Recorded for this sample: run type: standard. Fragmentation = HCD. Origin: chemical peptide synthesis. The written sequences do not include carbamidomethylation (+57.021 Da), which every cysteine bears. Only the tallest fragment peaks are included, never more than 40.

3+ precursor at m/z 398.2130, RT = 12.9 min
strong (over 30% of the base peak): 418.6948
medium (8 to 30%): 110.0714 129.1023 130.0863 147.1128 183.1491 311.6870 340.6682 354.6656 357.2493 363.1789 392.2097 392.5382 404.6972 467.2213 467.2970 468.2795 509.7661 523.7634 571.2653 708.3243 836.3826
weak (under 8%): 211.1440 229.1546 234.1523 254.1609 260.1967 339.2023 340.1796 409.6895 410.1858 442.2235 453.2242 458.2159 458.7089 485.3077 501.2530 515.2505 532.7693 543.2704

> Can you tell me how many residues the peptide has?
The peptide is 10 residues long.

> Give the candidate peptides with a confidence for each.
1. PRMGEHQPLK [0.99]

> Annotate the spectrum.
110.07 [imm(H)], 129.10 [y(1)-H2O], 130.09 [y(1)-NH3], 147.11 [y(1)], 183.15 [PL-CO internal], 211.14 [PL internal], 254.16 [b(2)], 260.20 [y(2)], 311.69 [y(5)++], 339.20 [QPL internal], 354.67 [b(6)++], 357.25 [y(3)], 363.18 [HQP internal], 392.21 [precursor-H2O+++], 392.54 [precursor-NH3+++], 409.69 [b(7)-H2O++], 410.19 [b(7)-NH3++], 418.69 [b(7)++], 442.22 [b(4)], 458.22 [b(8)-H2O++], 458.71 [b(8)-NH3++], 467.22 [b(8)++], 467.30 [y(4)-H2O], 468.28 [y(4)-NH3], 485.31 [y(4)], 515.25 [b(9)-NH3++], 523.76 [b(9)++], 543.27 [a(5)], 571.27 [b(5)], 708.32 [b(6)], 836.38 [b(7)]

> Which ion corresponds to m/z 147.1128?
m/z 147.1128 corresponds to y(1), i.e. the last residue (K), charge 1+.

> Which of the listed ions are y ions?
y1, y2, y3, y4 and y5.